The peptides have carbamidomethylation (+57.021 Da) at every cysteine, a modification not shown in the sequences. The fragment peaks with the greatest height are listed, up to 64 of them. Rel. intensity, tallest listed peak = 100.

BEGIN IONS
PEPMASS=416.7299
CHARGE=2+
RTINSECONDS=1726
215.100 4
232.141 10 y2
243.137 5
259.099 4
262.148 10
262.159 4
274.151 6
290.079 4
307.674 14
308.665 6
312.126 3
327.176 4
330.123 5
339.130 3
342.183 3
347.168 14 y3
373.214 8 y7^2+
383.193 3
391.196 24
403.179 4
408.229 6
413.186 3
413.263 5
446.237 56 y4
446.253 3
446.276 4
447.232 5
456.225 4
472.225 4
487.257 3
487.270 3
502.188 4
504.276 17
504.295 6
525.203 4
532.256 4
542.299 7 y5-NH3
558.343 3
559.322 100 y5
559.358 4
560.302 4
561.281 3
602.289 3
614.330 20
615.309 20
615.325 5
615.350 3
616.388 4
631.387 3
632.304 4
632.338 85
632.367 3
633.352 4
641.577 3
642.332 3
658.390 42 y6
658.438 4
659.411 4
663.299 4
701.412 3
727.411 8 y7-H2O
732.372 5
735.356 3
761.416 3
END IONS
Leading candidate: SSVLVN[+0.9840]GR [very likely, 95%]
PTMs: deamidation on N6
Error: +0.3 ppm
Intensity explained: 39%
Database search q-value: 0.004
Measured neutral mass: 831.445 Da
Residues the ladder does not order: G7-R8

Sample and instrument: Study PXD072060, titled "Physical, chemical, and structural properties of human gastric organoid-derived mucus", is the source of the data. Species in the dataset: Homo sapiens and Sus scrofa domesticus. Protease used: trypsin. Tandem mass spectra were obtained on Bruker Daltonics timsTOF series.